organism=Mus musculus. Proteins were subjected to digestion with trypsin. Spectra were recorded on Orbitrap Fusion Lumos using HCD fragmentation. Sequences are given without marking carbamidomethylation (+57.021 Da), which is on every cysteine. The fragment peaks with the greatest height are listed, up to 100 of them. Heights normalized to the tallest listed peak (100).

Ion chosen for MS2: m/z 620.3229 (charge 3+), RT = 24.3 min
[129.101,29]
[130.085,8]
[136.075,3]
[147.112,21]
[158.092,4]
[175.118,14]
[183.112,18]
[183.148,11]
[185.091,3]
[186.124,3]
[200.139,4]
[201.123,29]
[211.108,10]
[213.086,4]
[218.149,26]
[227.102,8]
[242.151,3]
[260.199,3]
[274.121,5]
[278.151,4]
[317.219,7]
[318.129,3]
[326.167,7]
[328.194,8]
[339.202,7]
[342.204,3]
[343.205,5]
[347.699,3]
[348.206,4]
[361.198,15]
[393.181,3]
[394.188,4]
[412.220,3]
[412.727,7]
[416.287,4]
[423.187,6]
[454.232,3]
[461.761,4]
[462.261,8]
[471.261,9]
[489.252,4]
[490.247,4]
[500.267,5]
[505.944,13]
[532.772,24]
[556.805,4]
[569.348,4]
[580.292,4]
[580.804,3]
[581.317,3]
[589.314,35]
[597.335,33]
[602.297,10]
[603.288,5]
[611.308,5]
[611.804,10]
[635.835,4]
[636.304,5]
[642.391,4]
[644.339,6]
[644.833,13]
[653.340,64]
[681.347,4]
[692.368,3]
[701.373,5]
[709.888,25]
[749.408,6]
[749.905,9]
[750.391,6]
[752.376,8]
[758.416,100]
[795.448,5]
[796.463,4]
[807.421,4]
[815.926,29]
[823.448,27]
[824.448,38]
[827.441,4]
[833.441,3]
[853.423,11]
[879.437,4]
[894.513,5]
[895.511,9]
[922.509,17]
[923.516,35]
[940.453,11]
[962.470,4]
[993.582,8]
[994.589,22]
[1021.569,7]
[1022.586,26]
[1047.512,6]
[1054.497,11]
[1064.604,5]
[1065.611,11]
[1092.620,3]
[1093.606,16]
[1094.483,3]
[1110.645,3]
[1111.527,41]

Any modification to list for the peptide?
None.

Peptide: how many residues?
A total of 16 residues.

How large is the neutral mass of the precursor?
Neutral mass = 3 × (m/z − 1.00728) = 1857.947 Da.

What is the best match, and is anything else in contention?
  EVDPLQISSHRPHTSR (99%)

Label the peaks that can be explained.
* 158.092 = y1-NH3
* 175.118 = y1
* 201.123 = a2
* 211.108 = b2-H2O
* 339.202 = internal PLQ
* 423.187 = b4-H2O
* 454.232 = internal DPLQ
* 489.252 = y8++
* 500.267 = y4
* 505.944 = y13+++
* 532.772 = y9++
* 580.292 = y5-NH3
* 580.804 = y10-NH3++
* 589.314 = y10++
* 644.339 = y11-H2O++
* 644.833 = y11-NH3++
* 653.340 = y11++
* 701.373 = y12-NH3++
* 709.888 = y12++
* 749.408 = y13-H2O++
* 749.905 = y13-NH3++
* 758.416 = y13++
* 807.421 = y14-NH3++
* 815.926 = y14++
* 1047.512 = y9-NH3